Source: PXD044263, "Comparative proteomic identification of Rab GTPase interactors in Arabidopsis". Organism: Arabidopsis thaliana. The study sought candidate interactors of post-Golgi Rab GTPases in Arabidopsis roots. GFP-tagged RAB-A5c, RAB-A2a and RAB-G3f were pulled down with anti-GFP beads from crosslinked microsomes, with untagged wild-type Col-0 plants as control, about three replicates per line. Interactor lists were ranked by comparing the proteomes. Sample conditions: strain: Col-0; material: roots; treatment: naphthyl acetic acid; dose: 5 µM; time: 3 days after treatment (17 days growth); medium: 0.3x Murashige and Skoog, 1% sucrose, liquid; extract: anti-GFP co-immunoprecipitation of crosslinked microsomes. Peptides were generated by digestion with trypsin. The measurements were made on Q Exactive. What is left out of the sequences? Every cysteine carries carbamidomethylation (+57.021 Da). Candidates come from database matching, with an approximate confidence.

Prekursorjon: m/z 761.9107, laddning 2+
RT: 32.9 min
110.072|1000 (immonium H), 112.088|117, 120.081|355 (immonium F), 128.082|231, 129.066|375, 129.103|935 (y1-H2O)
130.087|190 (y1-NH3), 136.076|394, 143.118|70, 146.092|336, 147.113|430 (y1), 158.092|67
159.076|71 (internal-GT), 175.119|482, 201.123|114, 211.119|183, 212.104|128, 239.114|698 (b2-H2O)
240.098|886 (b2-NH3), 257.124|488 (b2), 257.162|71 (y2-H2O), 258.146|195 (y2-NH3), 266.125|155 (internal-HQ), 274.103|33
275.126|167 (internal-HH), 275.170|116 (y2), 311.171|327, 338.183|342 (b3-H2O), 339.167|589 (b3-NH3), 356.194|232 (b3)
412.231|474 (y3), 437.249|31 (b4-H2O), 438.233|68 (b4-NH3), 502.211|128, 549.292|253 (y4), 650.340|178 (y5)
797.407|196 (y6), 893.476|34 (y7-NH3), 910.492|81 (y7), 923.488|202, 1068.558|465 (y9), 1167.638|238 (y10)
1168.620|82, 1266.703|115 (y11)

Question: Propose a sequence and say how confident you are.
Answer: QQVVGTLFTHHQK
Probability correct: 0.99

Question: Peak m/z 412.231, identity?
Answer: The signal at m/z 412.231 is annotated y3: the last 3 residues (HQK), charge 1+.

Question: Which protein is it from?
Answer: Phospholipase D (At4g35790, A0A178UUU1), residues 352 to 364; number of other genes with the same peptide: 1.

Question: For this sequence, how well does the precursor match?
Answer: The calculated m/z comes out at 761.9099, for an error of +1.1 ppm.

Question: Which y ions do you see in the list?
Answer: y1, y2, y3, y4, y5, y6, y7, y9, y10 and y11.